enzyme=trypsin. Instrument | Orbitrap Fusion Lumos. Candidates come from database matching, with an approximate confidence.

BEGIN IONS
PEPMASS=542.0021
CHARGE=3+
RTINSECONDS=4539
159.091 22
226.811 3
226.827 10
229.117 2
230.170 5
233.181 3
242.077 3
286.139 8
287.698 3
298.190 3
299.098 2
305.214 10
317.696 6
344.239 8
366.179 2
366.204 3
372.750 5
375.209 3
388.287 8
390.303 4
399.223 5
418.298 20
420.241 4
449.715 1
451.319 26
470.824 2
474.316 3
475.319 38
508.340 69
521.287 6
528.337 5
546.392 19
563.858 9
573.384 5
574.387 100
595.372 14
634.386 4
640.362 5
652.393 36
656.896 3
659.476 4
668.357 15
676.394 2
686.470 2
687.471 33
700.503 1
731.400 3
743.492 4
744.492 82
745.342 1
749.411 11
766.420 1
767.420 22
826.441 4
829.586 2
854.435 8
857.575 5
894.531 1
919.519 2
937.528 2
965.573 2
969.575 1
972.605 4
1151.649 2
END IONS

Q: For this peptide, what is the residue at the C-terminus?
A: Residue: lysine (K).

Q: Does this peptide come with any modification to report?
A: Yes, this peptide has a TMTpro tag on the N-terminus, deamidation on N7 and a TMTpro tag on K11.

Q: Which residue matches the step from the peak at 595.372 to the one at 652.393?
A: The difference is 57.021, which corresponds to glycine (G), residue mass 57.021.

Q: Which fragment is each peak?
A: 574.387 -> b3 | 744.492 -> b5 | 508.340 -> y2 | 475.319 -> b2 | 652.393 -> y4 | 687.471 -> b4 | 451.319 -> y1 | 767.420 -> y5 | 418.298 -> b1 | 546.392 -> a3 | 595.372 -> y3 | 749.411 -> y5-H2O | 305.214 -> tag ion | 286.139 -> GLN[+0.9840] internal | 317.696 -> y4-H2O^2 | 857.575 -> b6 | 399.223 -> LGLN[+0.9840] internal | 634.386 -> y4-H2O | 390.303 -> a1 | 972.605 -> b7 | 659.476 -> a4 | 375.209 -> y5-H2O^2 | 298.190 -> y3^2 | 229.117 -> LN[+0.9840] internal | 829.586 -> a6 | 919.519 -> y7-H2O | 937.528 -> y7

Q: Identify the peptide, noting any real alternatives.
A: [+304.2071]-IGVLGLN[+0.9840]GSGK[+304.2071] [near certain]

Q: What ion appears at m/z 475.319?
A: At m/z 475.319 the ion is b2, which denotes the first 2 residues (IG), charge 1+.

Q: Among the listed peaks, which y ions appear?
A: y1, y2, y3, y4, y5 and y7.

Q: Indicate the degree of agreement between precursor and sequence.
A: By calculation the m/z is 542.0024, which means an error of -0.5 ppm.

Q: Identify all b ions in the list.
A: b1, b2, b3, b4, b5, b6 and b7.